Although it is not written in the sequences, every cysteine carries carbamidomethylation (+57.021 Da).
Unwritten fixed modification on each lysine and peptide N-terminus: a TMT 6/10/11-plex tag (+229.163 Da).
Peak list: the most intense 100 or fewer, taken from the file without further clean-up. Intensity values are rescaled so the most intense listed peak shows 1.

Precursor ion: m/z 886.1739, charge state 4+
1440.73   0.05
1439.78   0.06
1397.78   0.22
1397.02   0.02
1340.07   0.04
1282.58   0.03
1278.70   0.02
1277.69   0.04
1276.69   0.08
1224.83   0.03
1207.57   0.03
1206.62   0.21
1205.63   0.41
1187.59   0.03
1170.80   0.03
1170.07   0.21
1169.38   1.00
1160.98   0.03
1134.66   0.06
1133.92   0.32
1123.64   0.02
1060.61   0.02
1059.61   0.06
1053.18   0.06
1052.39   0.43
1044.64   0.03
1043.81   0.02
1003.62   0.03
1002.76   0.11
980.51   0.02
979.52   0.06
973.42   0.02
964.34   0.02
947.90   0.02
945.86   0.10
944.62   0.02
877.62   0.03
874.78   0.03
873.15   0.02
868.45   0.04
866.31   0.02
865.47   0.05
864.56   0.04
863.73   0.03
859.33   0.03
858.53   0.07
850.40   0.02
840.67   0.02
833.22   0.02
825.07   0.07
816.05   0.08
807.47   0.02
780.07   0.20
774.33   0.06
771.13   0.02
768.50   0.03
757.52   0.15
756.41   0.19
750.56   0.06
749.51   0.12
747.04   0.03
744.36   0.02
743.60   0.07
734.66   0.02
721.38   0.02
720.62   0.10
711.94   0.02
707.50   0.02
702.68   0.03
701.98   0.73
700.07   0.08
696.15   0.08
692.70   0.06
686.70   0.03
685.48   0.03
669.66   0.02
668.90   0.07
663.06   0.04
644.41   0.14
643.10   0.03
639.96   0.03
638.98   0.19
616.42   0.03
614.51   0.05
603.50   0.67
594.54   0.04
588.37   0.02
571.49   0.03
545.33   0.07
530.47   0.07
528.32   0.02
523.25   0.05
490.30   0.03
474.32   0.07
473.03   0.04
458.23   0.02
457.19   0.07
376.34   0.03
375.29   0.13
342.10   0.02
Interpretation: AHFIMDDPAGNSYLQNVYAPEDDPEM[Oxidation]K
Certainty: almost certain
Elemental formula: C150[13C]8H235N35[15N]2O51S2 | Calculated mass: 3540.6583 Da | Precursor error: +2.3 ppm | Bond coverage: 13 of 26 | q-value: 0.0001 | Precursor neutral mass: 3540.666 Da | Residues the ladder does not order: A1-D6, P8-N11, S12-Y13, L14-Q15, P20-E21, P24-E25, M26-K27
Peaks accounted for:
523.25: y2
749.51: y4
375.29: y4 2+
864.56: y5
979.52: y6
1205.63: y8
603.50: y8 2+
1276.69: y9
638.98: y9 2+
1439.78: y10
720.62: y10 2+
944.62: b6
1059.61: b7
700.07: b11 2+
825.07: b13 2+
945.86: b15 2+
1002.76: b16 2+
1052.39: b17 2+
1133.92: b18 2+
1169.38: b19 2+
1187.59: y8-H2O
816.05: b13-H2O 2+
750.56: y4 M+1
980.51: y6 M+1
1060.61: b7 M+1
1206.62: y8 M+1
1277.69: y9 M+1
1440.73: y10 M+1

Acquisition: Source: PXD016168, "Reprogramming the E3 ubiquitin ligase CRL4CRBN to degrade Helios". Origin (species): Homo sapiens. The proteins underwent trypsin digestion. The mass spectrometer used was Orbitrap Fusion Lumos, with CID as the fragmentation method. Fragments were measured at unit resolution, so match them within 0.5 m/z.